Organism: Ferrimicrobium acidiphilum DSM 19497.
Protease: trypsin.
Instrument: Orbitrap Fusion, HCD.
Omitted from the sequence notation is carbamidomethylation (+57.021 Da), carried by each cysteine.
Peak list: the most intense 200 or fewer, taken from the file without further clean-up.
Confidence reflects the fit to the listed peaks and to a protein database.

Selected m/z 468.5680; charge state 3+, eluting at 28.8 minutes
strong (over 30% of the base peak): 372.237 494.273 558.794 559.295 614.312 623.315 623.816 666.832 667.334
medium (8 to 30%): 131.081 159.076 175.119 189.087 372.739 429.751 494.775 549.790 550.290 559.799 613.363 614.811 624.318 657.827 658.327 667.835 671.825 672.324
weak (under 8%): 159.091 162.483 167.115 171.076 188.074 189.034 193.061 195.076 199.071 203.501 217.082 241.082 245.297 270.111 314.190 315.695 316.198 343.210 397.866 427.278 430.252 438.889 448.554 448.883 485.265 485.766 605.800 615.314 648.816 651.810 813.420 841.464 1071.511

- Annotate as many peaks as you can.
  175.119 y1, 315.695 y4(2+), 372.237 y5(2+), 429.751 y6(2+), 494.273 y7(2+), 558.794 y8(2+), 623.315 y9(2+), 666.832 y10(2+), 159.076 b2, 314.190 y2-17, 427.278 y3-17, 613.363 y4-17, 841.464 y6-17, 485.265 y7-18(2+), 549.790 y8-18(2+), 614.312 y9-18(2+), 657.827 y10-18(2+), 270.111 b3-18, 131.081 a2, 189.087 int SE-28, 199.071 int SE-18, 217.082 int SE, 159.091 immonium W, 316.198 y4(2+) isotope, 372.739 y5(2+) isotope, 430.252 y6(2+) isotope, 485.766 y7-18(2+) isotope, 494.775 y7(2+) isotope, 550.290 y8-18(2+) isotope, 559.295 y8(2+) isotope, 559.799 y8(2+) 2nd isotope, 614.811 y9-18(2+) isotope, 615.314 y9-18(2+) 2nd isotope, 623.816 y9(2+) isotope, 624.318 y9(2+) 2nd isotope, 658.327 y10-18(2+) isotope, 667.334 y10(2+) isotope, 667.835 y10(2+) 2nd isotope

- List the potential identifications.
  ASEEEDLWIRR
Match confidence: 0.99
Alternative assignments: none found

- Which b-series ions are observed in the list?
  b2.

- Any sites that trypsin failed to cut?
  1: after R10.

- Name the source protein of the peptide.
  2-oxoisovalerate dehydrogenase subunit alpha (bkdA, A0A0D8FVA3), residues 268 to 278.